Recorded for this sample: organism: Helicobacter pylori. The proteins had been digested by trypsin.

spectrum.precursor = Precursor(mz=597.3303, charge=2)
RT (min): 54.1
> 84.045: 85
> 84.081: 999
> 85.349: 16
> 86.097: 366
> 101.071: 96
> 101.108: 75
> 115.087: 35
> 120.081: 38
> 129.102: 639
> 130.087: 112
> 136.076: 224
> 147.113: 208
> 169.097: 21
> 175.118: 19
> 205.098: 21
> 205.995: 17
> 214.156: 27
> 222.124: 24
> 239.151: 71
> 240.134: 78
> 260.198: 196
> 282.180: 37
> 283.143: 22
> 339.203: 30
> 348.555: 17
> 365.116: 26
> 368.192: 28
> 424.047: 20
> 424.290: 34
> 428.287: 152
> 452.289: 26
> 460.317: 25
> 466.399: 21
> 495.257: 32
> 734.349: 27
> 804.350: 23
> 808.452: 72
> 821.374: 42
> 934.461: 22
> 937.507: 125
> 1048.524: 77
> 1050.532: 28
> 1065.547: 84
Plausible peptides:
- KQEYANSLLK: 99%
Modified residues: none
Molecular formula: C53H88N14O17
Calculated monoisotopic mass: 1192.6452 Da
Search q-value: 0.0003
Neutral mass: 1192.646 Da
Order taken from the database: Y4-N6
Annotation:
ion	m/z
y1	147.113
y2	260.198
y4	460.317
y7	808.452
y8	937.507
y9	1065.547
b6	734.349
b7	821.374
b8	934.461
y1-18	129.102
y1-17	130.087
y9-17	1048.524
b2-18	239.151
b2-17	240.134
b3-18	368.192
b7-17	804.350
a1	101.108
imm E-18	84.045
imm K-17	84.081
imm L/I	86.097
imm Q	101.071
imm Y	136.076